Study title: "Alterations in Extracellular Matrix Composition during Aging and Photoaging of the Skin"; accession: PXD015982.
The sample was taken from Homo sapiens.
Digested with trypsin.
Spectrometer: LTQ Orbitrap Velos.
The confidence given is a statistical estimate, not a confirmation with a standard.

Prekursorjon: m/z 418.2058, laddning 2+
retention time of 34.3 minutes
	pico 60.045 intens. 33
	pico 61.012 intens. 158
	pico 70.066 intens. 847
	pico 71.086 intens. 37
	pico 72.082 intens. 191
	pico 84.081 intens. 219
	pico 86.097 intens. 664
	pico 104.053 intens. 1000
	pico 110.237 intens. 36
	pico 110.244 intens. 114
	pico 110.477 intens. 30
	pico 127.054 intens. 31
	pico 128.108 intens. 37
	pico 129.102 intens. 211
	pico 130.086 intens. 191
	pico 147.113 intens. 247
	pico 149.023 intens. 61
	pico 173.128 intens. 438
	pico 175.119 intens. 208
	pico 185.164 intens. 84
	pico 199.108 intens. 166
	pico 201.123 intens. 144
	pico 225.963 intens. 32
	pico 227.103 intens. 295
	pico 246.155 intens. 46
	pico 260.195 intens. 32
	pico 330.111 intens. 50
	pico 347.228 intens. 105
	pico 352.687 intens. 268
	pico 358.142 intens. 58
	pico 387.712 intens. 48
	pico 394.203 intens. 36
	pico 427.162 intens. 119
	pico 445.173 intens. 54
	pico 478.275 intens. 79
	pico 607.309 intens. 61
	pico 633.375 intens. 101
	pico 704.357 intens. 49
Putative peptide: MPEMSIK [0.99]
Monoisotopic mass: 834.3979 Da | Error: -1.1 ppm | Bond coverage: 6 of 6 | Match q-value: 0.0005 | Source protein: Neuroblast differentiation-associated protein AHNAK (AHNAK, Q09666) | Residues the ladder does not order: none
Explained peaks:
- imm. S, 60.045
- imm. P, 70.066
- imm. K-NH3, 84.081
- imm. L/I, 86.097
- imm. M, 104.053
- y1-H2O, 129.102
- y1-NH3, 130.086
- y1, 147.113
- int SI-CO, 173.128
- int PE-CO, 199.108
- int SI, 201.123
- int PE, 227.103
- y2, 260.195
- y3, 347.228
- y6 2+, 352.687
- b3, 358.142
- int PEMS, 445.173
- y4, 478.275
- y5, 607.309
- y6, 704.357